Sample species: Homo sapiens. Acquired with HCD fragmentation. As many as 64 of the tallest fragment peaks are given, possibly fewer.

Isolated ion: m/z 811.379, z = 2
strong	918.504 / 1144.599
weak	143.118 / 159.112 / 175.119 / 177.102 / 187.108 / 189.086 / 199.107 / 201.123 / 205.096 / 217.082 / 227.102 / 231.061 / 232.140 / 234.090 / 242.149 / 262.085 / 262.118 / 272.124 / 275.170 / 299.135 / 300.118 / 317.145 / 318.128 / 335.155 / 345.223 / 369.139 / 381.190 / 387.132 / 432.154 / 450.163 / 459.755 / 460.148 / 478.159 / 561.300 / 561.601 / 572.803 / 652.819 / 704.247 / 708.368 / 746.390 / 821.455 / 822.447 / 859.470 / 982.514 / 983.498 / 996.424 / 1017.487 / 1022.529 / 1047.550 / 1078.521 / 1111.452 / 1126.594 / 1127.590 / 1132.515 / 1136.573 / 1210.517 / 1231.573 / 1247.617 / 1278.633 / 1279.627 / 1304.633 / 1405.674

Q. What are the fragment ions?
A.
y1	175.12
y2	232.14
y3	345.22
y5	561.30
y6	708.37
y7	821.46
y8	918.50
y8²⁺	459.76
y9	1047.55
y10	1144.60
y10²⁺	572.80
y11	1304.63
y11²⁺	652.82
y12	1405.67
b2	217.08
b3	318.13
b4	478.16
b6	704.25
y10-H2O	1126.59
b3-H2O	300.12
b4-H2O	460.15
a2	189.09
a4	450.16
internal-PE-CO	199.11
internal-PE	227.10
internal-TC(+57.02)-CO	234.09
internal-TC(+57.02)	262.09
internal-C(+57.02)PE	387.13
y10-H2O 13C	1127.59

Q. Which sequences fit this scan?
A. TDTC(+57.02)PEPLFSELGR
Confidence in the match: 99%
Close rivals: none

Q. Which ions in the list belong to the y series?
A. y1, y2, y3, y5, y6, y7, y8, y9, y10, y11 and y12.

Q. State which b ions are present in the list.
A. b2, b3, b4 and b6.